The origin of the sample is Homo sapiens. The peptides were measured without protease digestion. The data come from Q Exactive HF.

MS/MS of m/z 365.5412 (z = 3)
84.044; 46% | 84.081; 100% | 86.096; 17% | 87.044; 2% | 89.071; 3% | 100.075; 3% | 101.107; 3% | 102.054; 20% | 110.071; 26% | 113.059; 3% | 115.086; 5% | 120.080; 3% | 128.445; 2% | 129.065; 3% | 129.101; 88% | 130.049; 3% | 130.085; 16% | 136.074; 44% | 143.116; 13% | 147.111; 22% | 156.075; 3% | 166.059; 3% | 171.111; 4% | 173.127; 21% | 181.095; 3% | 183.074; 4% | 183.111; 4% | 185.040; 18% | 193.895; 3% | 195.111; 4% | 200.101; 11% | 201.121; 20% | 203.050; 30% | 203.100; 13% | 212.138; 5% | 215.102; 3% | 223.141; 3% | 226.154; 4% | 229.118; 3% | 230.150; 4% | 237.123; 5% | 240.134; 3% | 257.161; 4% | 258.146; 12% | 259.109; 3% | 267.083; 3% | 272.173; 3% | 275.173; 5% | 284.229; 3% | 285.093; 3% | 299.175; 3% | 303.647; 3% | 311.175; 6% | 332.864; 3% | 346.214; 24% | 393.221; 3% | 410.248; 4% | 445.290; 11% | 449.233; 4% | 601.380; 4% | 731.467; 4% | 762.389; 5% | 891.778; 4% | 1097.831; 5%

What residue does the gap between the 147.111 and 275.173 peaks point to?
Gap 128.062: glutamine (Q), residue mass 128.059.

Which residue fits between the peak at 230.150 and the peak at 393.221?
For a gap of 163.071, the match is tyrosine (Y), with residue mass 163.063.

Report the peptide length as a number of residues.
9 amino acid residues.

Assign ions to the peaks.
  147.111 y1 +K
  275.173 y2 +Q
  346.214 y3 +A
  445.290 y4 +V
  223.141 y4 2+
  230.150 b2 +KT
  393.221 b3 +Y
  129.101 y1-H2O
  130.085 y1-NH3
  257.161 y2-H2O
  258.146 y2-NH3
  212.138 b2-H2O
  101.107 a1
  299.175 VAQ internal
  84.044 immonium E-H2O
  84.081 immonium K-NH3
  102.054 immonium E
  136.074 immonium Y

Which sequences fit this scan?
1) KTYQEVAQK 99%

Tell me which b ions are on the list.
b2 and b3.

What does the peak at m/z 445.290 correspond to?
Ion: y4. m/z: 445.290. Corresponds to the last 4 residues (VAQK), charge 1+.

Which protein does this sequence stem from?
Adenosine deaminase 2 (ADA2, Q9NZK5), residues 267 to 275.